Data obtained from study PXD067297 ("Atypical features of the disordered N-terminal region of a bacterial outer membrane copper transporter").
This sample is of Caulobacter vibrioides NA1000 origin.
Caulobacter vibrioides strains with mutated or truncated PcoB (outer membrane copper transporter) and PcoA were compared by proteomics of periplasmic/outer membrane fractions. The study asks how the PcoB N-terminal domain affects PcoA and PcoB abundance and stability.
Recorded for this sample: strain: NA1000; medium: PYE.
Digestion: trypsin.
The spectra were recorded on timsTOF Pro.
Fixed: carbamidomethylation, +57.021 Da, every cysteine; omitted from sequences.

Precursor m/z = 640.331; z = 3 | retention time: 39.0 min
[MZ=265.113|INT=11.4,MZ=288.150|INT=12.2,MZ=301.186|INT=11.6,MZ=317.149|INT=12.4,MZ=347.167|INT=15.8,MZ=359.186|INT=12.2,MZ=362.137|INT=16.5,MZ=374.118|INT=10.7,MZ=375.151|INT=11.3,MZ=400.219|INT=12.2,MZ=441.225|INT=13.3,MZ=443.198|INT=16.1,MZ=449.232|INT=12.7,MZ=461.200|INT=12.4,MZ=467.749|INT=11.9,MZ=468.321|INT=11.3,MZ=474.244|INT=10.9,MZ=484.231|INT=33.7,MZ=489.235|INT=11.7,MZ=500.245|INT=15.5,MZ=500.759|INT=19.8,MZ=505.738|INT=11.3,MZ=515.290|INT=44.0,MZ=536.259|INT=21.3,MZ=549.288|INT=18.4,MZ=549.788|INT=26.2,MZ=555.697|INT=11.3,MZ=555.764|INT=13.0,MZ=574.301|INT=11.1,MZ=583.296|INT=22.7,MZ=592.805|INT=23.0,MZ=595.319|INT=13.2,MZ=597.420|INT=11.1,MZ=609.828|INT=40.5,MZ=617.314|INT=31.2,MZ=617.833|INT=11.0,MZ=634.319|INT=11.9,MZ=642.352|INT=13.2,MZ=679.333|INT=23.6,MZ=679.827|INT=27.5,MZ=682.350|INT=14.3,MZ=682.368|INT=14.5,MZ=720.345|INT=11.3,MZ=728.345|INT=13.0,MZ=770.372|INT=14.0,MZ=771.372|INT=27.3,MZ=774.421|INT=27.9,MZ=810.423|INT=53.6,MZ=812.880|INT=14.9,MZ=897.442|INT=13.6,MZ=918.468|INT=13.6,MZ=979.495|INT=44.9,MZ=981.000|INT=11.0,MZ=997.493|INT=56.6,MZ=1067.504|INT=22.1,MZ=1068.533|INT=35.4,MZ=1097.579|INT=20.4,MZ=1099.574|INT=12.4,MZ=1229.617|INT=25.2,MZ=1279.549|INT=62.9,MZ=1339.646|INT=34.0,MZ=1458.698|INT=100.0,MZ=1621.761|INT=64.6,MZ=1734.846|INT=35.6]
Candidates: {"ALLYTEMVTSGAVVHGDR": "very high"}
Chemical formula: C83H135N23O27S
Bond coverage: 11 of 17
Species: Caulobacter vibrioides
Precursor neutral mass: 1917.971 Da
Identified fragments:
317.15: int. TSGA
347.17: y3
362.14: int. TEM
449.23: y9(2+)
484.23: y4
549.29: y11(2+)
583.30: y5
634.32: precursor-H2O(3+)
679.33: y13(2+)
682.37: y6
810.42: y8
897.44: y9
1097.58: y11
1339.65: y13-H2O
1458.70: y14
1621.76: y15
1734.85: y16